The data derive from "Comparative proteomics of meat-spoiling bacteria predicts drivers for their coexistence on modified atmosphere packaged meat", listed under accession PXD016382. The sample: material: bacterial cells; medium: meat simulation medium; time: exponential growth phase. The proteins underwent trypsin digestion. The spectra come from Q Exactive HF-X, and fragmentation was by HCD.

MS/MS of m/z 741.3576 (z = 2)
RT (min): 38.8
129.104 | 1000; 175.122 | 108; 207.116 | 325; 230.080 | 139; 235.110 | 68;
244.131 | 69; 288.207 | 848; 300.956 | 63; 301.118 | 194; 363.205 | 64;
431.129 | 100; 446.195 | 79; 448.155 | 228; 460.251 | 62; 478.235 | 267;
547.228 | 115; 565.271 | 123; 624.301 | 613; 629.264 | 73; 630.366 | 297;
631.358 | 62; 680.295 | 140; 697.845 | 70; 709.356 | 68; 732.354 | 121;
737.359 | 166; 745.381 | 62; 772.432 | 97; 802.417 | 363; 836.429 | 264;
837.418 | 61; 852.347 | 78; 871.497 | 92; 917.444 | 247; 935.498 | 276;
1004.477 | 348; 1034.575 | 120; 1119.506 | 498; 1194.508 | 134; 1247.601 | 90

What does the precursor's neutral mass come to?
The neutral mass is 1480.701 Da, from (m/z − 1.00728) × 2.

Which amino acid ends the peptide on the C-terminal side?
K (lysine).

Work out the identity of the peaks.
737.359 -> y6 | 836.429 -> y7 | 935.498 -> y8 | 1034.575 -> y9 | 230.080 -> b2 | 301.118 -> b3 | 448.155 -> b4 | 547.228 -> b5 | 129.104 -> y1-H2O | 244.131 -> y2-H2O | 772.432 -> y7-CH4SO | 871.497 -> y8-CH4SO | 431.129 -> b4-NH3 | 629.264 -> b6-NH3 | 732.354 -> precursor-H2O 2+

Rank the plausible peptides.
DNAM(+15.99)VVVITNM(+15.99)DK [good, 90%]

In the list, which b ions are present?
b2, b3, b4 and b5.